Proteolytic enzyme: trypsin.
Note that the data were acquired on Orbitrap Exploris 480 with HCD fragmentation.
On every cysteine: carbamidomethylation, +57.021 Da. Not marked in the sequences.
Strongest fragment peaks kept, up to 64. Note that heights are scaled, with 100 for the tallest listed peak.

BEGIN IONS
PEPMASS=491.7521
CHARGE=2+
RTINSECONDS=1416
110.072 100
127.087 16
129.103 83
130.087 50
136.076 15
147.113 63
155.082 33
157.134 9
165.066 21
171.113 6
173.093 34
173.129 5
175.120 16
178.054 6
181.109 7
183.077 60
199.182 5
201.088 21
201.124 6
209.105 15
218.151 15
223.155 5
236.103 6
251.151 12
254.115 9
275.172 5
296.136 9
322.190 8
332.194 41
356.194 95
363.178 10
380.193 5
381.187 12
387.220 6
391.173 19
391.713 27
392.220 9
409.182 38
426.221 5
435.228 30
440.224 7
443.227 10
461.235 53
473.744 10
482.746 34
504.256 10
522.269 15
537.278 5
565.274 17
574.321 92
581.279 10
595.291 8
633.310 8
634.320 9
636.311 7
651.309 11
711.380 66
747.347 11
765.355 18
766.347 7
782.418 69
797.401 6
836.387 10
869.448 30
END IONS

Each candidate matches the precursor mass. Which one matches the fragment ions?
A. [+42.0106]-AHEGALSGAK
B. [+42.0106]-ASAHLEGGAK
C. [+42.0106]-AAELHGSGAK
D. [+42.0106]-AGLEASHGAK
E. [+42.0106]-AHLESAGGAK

[+42.0106]-ASAHLEGGAK, listed as B. Ion types: b and y; matched: 7 for A, 18 for B, 7 for C, 7 for D and 9 for E.

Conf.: 90%
What each peak is:
110.07 → H immonium
129.10 → y1-H2O
130.09 → y1-NH3
147.11 → y1
173.09 → a2
181.11 → internal-AH-CO
183.08 → b2-H2O
201.09 → b2
201.12 → y2-NH3
209.11 → internal-AH
218.15 → y2
223.16 → internal-HL-CO
251.15 → internal-HL
254.12 → b3-H2O
275.17 → y3
296.14 → internal-SAH
322.19 → internal-AHL
332.19 → y4
356.19 → y7^2+
380.19 → internal-HLE
381.19 → a4
391.17 → b4-H2O
391.71 → y8^2+
409.18 → b4
426.22 → y9-H2O^2+
435.23 → y9^2+
443.23 → y5-H2O
461.24 → y5
482.75 → precursor-H2O^2+
504.26 → b5-H2O
522.27 → b5
574.32 → y6
651.31 → b6
711.38 → y7
747.35 → b8-H2O
765.36 → b8
782.42 → y8
836.39 → b9
869.45 → y9